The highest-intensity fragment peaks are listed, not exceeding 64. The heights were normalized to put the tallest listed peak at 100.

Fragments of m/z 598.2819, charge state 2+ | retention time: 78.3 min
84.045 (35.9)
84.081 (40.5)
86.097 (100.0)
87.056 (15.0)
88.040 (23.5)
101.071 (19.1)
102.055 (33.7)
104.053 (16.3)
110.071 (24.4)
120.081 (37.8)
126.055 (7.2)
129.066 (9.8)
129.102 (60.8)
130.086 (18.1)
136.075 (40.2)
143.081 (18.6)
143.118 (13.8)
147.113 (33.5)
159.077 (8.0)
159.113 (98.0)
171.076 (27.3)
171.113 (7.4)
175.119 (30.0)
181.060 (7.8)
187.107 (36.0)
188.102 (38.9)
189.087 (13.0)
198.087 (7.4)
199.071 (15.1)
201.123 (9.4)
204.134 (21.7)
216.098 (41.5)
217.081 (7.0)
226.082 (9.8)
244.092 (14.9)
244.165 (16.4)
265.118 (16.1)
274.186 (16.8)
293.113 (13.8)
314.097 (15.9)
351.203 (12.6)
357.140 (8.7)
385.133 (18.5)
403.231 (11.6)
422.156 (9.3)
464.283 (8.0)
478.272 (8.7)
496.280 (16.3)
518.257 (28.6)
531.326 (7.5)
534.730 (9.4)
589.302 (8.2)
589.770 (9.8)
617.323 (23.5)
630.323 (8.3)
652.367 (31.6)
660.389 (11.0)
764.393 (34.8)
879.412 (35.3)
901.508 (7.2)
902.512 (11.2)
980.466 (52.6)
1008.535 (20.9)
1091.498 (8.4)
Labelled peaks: 980.466 y8, 216.098 b2, 188.102 a2, 120.081 immonium F, 84.045 immonium E-H2O, 879.412 y7, 764.393 y6, 102.055 immonium E, 175.119 y1, 518.257 y4, 88.040 immonium D, 617.323 y5, 274.186 y2, 199.071 b2-NH3, 87.056 a1, 403.231 y3, 589.770 prec-NH3 2+, 198.087 b2-H2O
Best candidate: NTTDFVDEVR
Probability correct: 0.99
Other candidates: n/a
Modifications: none
Elemental formula: C50H78N14O20
Monoisotopic mass: 1194.5517 Da
Share of listed intensity explained: 35%
Bond coverage: 8 of 9
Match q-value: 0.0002
From protein: Ribonuclease P protein subunit p38 (RPP38, P78345)
Protein's organism: Homo sapiens
Measured neutral mass: 1194.549 Da
Residues the ladder does not order: N1-T2

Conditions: Organisms in this study: Homo sapiens and Mus musculus. Proteolysis: trypsin. These spectra were measured on Q Exactive.